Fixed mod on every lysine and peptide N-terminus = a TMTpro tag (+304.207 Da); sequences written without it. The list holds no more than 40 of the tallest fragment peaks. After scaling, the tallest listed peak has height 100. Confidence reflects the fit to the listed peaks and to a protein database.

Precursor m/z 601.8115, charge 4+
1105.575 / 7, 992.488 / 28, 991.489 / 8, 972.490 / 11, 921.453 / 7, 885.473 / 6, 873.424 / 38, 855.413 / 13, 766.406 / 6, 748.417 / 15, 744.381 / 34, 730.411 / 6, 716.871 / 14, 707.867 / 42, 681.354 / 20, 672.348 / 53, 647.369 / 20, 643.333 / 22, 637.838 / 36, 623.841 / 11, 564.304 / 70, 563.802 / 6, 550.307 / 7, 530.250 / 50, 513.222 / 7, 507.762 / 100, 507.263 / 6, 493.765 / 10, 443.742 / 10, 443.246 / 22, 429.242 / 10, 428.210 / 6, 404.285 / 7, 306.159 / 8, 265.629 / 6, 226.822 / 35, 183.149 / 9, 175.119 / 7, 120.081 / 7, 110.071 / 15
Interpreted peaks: 110.07 = immonium H, 120.08 = immonium F, 175.12 = y1, 265.63 = y4++, 306.16 = y2, 404.29 = b1, 428.21 = y7-H2O++, 443.25 = internal VETL, 507.76 = b6++, 513.22 = y4-NH3, 530.25 = y4, 564.30 = b7++, 637.84 = b8++, 643.33 = y5, 647.37 = b3, 672.35 = b9-H2O++, 681.35 = b9++, 707.87 = b10-H2O++, 716.87 = b10++, 730.41 = b4-H2O, 744.38 = y6, 748.42 = b4, 766.41 = b11++, 855.41 = y7-H2O, 873.42 = y7, 885.47 = b5, 972.49 = y8
Ranking:
- VQDTHELFSAVETLSHMR (prob. 99%)
Modifications: only the fixed ones; Formula: C98[13C]7H167N27[15N]2O33S; Monoisotopic mass: 2403.2177 Da; Cleavages seen: 15 of 17

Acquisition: The digesting enzyme was trypsin. The instrument was Orbitrap Fusion Lumos.